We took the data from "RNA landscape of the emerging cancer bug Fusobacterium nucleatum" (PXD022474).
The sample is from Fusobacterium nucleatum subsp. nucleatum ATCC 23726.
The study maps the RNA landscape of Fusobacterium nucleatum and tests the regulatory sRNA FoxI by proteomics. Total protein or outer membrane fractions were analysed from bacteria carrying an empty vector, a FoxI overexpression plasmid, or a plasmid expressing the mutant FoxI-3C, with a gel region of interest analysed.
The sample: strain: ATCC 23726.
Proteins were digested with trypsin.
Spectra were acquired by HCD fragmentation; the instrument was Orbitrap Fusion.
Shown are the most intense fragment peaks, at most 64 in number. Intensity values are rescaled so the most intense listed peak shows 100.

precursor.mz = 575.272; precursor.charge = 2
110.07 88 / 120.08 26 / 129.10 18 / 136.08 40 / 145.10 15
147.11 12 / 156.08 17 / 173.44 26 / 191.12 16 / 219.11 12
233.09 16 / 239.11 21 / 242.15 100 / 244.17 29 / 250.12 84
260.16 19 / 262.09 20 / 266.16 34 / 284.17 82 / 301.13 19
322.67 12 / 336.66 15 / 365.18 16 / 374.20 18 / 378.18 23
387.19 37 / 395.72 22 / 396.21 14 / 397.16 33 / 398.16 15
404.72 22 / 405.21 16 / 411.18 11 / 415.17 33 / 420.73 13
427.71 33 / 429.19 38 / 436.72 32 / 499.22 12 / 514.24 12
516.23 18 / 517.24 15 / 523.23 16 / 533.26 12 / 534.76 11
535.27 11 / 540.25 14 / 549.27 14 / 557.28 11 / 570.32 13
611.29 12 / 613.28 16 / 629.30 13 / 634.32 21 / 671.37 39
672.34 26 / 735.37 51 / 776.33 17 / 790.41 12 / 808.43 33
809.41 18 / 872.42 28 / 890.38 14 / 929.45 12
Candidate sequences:
1. NYHTLM[Oxidation]NP[Oxidation]K | fairly confident, 90%
PTMs: oxidation on M6 and oxidation on P8
Molecular formula: C49H76N14O16S
Share of listed intensity explained: 48%
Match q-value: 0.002
Source protein: Major outer membrane protein (HMPREF0397_1003, D5RCR8)
Taxon: Fusobacterium nucleatum
Neutral mass: 1148.529 Da
Labelled peaks:
- 147.11: y1
- 260.16: y2
- 374.20: y3
- 634.32: y5
- 735.37: y6
- 872.42: y7
- 436.72: y7 2+
- 415.17: b3
- 516.23: b4
- 629.30: b5
- 776.33: b6
- 890.38: b7
- 129.10: y1-H2O
- 242.15: y2-H2O
- 570.32: y5-CH4SO
- 671.37: y6-CH4SO
- 404.72: y7-CH4SO 2+
- 427.71: y7-H2O 2+
- 397.16: b3-H2O
- 611.29: b5-H2O
- 250.12: a2
- 110.07: Imm-H
- 136.08: Imm-Y